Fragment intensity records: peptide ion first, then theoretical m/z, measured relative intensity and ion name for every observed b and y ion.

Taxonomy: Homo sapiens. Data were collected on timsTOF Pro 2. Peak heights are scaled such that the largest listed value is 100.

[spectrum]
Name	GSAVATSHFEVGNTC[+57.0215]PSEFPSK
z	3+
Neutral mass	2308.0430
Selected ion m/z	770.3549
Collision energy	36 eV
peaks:
386.203(63) [b(5)]  396.200(60) [y(7)++]  478.266(55) [y(4)]  487.251(48) [b(6)]  607.309(43) [y(5)]  612.272(12) [y(11)++]
679.820(88) [b(14)++]  694.341(72) [y(6)]  711.342(59) [b(8)]  791.393(100) [y(7)]  851.878(51) [b(17)++]  916.399(94) [b(18)++]
951.424(69) [y(8)]  962.431(58) [y(17)++]  987.453(49) [b(10)]  989.934(71) [b(19)++]  997.949(55) [y(18)++]  1052.472(36) [y(9)]
1086.521(54) [b(11)]  1143.543(44) [b(12)]  1223.536(49) [y(11)]  1358.634(45) [b(14)]

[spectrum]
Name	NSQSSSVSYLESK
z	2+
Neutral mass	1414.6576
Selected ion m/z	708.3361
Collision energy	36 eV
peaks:
363.187(100) [y(3)]  476.271(49) [y(4)]  591.237(46) [b(6)]  639.335(63) [y(5)]  690.305(67) [b(7)]  726.367(51) [y(6)]
825.435(40) [y(7)]  912.467(39) [y(8)]  999.499(29) [y(9)]  1086.531(47) [y(10)]

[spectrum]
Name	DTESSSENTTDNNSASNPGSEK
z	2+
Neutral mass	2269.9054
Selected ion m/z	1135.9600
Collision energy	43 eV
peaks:
517.262(88) [y(5)]  631.305(71) [y(6)]  718.337(100) [y(7)]  789.374(100) [y(8)]  850.306(90) [b(8)]  951.354(95) [b(9)]

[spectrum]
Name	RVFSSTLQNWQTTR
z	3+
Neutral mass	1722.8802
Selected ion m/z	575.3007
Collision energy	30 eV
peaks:
377.214(62) [y(3)]  505.273(100) [y(4)]  661.328(71) [y(11)++]  678.357(60) [b(6)]  691.352(35) [y(5)]  791.441(57) [b(7)]
805.395(59) [y(6)]  1033.542(39) [b(9)]

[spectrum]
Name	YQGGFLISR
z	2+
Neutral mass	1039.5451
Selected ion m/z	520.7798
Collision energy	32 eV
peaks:
262.151(9) [y(2)]  292.129(14) [b(2)]  349.151(19) [b(3)]  375.235(37) [y(3)]  488.319(17) [y(4)]  635.388(17) [y(5)]
666.325(16) [b(6)]  692.409(16) [y(6)]  749.430(100) [y(7)]  877.489(24) [y(8)]

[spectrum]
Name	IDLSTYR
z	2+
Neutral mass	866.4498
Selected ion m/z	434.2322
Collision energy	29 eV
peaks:
338.182(86) [y(2)]  439.230(68) [y(3)]  526.262(96) [y(4)]  530.282(100) [b(5)]  639.346(72) [y(5)]  754.373(38) [y(6)]

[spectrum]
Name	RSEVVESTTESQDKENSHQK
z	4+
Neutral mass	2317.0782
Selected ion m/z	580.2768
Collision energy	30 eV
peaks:
472.251(51) [b(4)]  493.239(35) [y(8)++]  571.320(52) [b(5)]  600.784(100) [y(10)++]  665.305(43) [y(11)++]  667.315(35) [b(12)++]
700.362(49) [b(6)]  742.348(30) [y(6)]

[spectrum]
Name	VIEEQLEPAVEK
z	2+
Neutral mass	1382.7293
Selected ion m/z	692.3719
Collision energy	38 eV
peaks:
342.202(41) [b(3)]  375.224(22) [y(3)]  446.261(34) [y(4)]  471.245(48) [b(4)]  543.314(97) [y(5)]  599.304(33) [b(5)]
672.356(100) [y(6)]  785.440(62) [y(7)]  841.430(25) [b(7)]  913.499(27) [y(8)]  1042.542(46) [y(9)]  1108.589(32) [b(10)]
1171.584(8) [y(10)]  1284.668(20) [y(11)]

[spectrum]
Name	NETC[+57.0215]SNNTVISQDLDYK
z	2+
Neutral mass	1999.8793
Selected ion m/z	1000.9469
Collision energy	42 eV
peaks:
244.093(50) [b(2)]  310.176(60) [y(2)]  345.140(47) [b(3)]  425.203(63) [y(3)]  538.287(50) [y(4)]  653.314(5) [y(5)]
706.246(64) [b(6)]  781.373(30) [y(6)]  820.289(30) [b(7)]  868.405(100) [y(7)]  921.337(25) [b(8)]  981.489(51) [y(8)]
1020.405(39) [b(9)]  1080.557(27) [y(9)]  1133.489(40) [b(10)]  1181.605(23) [y(10)]  1409.691(45) [y(12)]  1496.723(26) [y(13)]
1656.753(17) [y(14)]

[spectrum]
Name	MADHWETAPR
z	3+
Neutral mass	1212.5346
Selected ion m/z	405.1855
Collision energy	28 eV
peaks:
272.172(38) [y(2)]  343.209(27) [y(3)]  436.174(40) [b(7)++]  444.257(57) [y(4)]  448.722(72) [y(7)++]  455.171(49) [b(4)]
506.236(40) [y(8)++]  541.754(66) [y(9)++]  573.299(100) [y(5)]  641.250(52) [b(5)]  759.378(91) [y(6)]  896.437(41) [y(7)]